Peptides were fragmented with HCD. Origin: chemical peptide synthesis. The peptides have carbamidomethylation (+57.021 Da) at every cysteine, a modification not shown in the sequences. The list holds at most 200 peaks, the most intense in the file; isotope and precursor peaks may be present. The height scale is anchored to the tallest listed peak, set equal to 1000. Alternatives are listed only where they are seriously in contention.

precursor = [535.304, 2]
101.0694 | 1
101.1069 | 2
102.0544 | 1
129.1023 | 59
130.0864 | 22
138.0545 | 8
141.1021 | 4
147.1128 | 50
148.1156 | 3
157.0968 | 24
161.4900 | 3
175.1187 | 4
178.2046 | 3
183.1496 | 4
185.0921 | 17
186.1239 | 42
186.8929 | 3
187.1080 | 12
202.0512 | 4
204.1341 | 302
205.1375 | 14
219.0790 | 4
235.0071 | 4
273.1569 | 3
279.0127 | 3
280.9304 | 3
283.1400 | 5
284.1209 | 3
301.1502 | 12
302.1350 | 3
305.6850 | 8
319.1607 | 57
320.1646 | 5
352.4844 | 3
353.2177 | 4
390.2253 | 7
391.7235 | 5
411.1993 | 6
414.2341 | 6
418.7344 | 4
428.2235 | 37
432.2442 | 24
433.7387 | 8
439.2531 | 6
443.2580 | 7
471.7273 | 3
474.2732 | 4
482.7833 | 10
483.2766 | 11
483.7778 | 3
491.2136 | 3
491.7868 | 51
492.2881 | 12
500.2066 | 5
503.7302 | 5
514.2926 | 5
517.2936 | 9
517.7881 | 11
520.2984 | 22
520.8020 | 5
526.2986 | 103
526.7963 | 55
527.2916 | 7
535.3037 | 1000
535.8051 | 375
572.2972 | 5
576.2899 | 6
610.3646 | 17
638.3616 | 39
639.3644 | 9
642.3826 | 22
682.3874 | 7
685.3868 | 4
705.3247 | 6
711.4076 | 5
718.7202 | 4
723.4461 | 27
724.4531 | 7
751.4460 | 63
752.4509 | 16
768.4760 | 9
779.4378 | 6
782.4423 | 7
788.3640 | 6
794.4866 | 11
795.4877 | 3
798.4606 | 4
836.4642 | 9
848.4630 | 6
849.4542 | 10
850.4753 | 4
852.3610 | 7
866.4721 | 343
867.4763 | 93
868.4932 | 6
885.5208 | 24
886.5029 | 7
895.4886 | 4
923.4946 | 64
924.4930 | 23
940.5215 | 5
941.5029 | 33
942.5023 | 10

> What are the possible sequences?
SPSRPILDGK 99%

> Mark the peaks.
m/z 101.11: imm(K)
m/z 129.10: y1-H2O
m/z 130.09: y1-NH3
m/z 147.11: y1
m/z 148.12: y1 iso1
m/z 157.10: a2
m/z 185.09: b2
m/z 186.12: y2-H2O
m/z 187.11: y2-NH3
m/z 204.13: y2
m/z 205.14: y2 iso1
m/z 301.15: y3-H2O
m/z 302.14: y3-NH3
m/z 319.16: y3
m/z 320.16: y3 iso1
m/z 411.20: b4-NH3
m/z 414.23: y4-H2O
m/z 428.22: b4
m/z 432.24: y4
m/z 433.74: b8++
m/z 439.25: internal PILD
m/z 443.26: y8++
m/z 482.78: y9-H2O++
m/z 483.28: y9-NH3++
m/z 483.78: y9-NH3++ iso1
m/z 491.79: y9++
m/z 492.29: y9++ iso1
m/z 526.30: precursor-H2O++
m/z 526.80: precursor-H2O++ iso1
m/z 535.30: precursor++
m/z 535.81: precursor++ iso1
m/z 610.36: a6
m/z 638.36: b6
m/z 639.36: b6 iso1
m/z 642.38: y6
m/z 723.45: a7
m/z 724.45: a7 iso1
m/z 751.45: b7
m/z 752.45: b7 iso1
m/z 848.46: b8-H2O
m/z 866.47: b8
m/z 867.48: b8 iso1
m/z 868.49: y8-NH3
m/z 885.52: y8
m/z 923.49: b9
m/z 924.49: b9 iso1

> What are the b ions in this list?
b2, b4, b6, b7, b8 and b9.

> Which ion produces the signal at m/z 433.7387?
Identity of m/z 433.7387: b8++ - the first 8 residues (SPSRPILD), charge 2+.

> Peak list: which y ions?
y1, y2, y3, y4, y6, y8 and y9.